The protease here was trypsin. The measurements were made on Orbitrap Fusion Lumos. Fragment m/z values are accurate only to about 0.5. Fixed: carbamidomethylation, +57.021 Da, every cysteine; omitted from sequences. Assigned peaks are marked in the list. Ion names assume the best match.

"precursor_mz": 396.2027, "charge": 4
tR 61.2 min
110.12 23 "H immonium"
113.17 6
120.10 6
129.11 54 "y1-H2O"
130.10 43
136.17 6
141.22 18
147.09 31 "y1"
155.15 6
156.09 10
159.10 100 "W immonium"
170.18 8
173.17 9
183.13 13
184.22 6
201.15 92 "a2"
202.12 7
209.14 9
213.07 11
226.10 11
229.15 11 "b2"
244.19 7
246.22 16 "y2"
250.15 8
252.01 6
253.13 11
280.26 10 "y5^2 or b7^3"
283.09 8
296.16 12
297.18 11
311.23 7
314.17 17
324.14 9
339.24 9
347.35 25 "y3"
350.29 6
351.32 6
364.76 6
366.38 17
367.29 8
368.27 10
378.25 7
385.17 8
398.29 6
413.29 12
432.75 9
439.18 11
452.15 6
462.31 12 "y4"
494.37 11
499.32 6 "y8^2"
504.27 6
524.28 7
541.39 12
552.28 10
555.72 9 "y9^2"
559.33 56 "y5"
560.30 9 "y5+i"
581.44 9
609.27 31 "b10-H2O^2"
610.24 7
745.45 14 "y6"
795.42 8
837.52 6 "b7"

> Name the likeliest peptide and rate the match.
DLDKLDHWPDTVK
Assignment confidence: confident

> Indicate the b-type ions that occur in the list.
b2 and b7.

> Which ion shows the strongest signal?
m/z 159.10 corresponds to W immonium, i.e. the immonium ion of tryptophan.

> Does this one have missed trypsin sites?
It contains 1, located after K4.